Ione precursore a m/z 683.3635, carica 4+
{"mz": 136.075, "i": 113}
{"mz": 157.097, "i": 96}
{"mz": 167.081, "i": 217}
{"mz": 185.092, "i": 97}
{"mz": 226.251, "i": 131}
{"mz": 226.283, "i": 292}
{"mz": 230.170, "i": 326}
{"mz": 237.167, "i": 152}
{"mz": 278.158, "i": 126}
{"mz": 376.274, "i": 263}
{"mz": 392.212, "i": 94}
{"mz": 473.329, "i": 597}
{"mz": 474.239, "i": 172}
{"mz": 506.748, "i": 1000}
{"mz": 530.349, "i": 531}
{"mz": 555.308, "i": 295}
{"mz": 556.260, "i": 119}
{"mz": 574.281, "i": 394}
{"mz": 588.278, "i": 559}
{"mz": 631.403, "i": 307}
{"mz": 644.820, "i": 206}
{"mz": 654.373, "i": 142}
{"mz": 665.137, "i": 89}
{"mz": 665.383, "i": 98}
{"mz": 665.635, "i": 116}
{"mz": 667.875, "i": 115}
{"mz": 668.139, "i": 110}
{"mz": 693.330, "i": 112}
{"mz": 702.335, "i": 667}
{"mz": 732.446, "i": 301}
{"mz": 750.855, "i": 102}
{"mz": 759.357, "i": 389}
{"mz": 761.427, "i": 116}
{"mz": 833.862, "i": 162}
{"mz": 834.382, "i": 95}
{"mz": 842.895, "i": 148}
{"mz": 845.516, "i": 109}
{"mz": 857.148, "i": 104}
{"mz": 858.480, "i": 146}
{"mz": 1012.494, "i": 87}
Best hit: (tmt)-TSHVENDYIDNPSLALTTGPK(tmt)
Confidence: confident, 99%
Chemical formula: C114[13C]8H194N28[15N]2O40; Error: -1.1 ppm; Bonds covered: 14 of 20; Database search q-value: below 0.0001; From protein: Protein sprouty homolog 4 (SPRY4, Q9C004); Protein positions: 45-65; Organism: Homo sapiens; Order not shown by the fragments: T1-H3, N6-D7, P12-A15
Ions assigned: 376.274: y(1)+ | 473.329: y(2)+ | 237.167: y(2)++ | 530.349: y(3)+ | 631.403: y(4)+ | 732.446: y(5)+ | 845.516: y(6)+ | 555.308: b(3)+ | 278.158: b(3)++ | 654.373: b(4)+ | 392.212: b(5)++ | 1012.494: b(7)+ | 506.748: b(7)++ | 588.278: b(8)++ | 644.820: b(9)++ | 702.335: b(10)++ | 759.357: b(11)++ | 693.330: b(10)-H2O++ | 842.895: b(13)-NH3++ | 157.097: internal PS-CO | 167.081: internal PS-H2O | 185.092: internal PS | 136.075: immonium Y | 230.170: whole tag

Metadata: Sample: Homo sapiens. Experimental condition: strain: SaOS-2; material: osteosarcoma cells; tmt mix: MST4 overexpression and empty vector control, three replicates each. The proteins underwent trypsin digestion. Precursors were fragmented using HCD; instrument: Orbitrap Fusion.